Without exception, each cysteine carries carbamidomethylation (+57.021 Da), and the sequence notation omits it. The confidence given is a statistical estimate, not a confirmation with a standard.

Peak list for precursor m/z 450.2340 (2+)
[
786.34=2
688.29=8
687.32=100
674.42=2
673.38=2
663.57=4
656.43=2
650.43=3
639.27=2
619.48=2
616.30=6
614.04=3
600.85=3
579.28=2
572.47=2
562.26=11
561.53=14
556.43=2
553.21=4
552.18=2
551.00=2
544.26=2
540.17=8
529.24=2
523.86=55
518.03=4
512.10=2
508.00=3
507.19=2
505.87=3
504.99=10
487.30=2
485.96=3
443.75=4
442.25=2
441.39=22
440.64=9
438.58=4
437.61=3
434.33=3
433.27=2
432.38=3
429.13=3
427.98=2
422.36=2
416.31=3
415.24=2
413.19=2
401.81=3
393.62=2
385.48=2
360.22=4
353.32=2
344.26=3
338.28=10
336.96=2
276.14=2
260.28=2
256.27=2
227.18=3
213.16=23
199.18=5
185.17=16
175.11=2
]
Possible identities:
1) IVFSDYR - confident, 98%
Chemical formula: C42H62N10O12; Calculated monoisotopic mass: 898.4549 Da; Backbone bonds with an ion: 4 of 6; Precursor neutral mass: 898.453 Da
Fragment annotation: 687.32: y5; 213.16: b2; 441.39: prec-H2O 2+; 185.17: a2; 562.26: b5; 338.28: y2; 688.29: y5 isotope; 540.17: y4; 360.22: b3; 544.26: b5-H2O; 175.11: y1

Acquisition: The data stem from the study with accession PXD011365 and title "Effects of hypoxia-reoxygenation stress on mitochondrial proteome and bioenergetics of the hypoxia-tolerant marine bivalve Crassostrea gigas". The sample is from Magallana gigas. Experimental condition: material: gill mitochondria; extract: phosphoprotein-enriched mitochondrial proteins. The proteins were cleaved with trypsin. Low-resolution MS/MS; allow 0.5 m/z on fragment masses.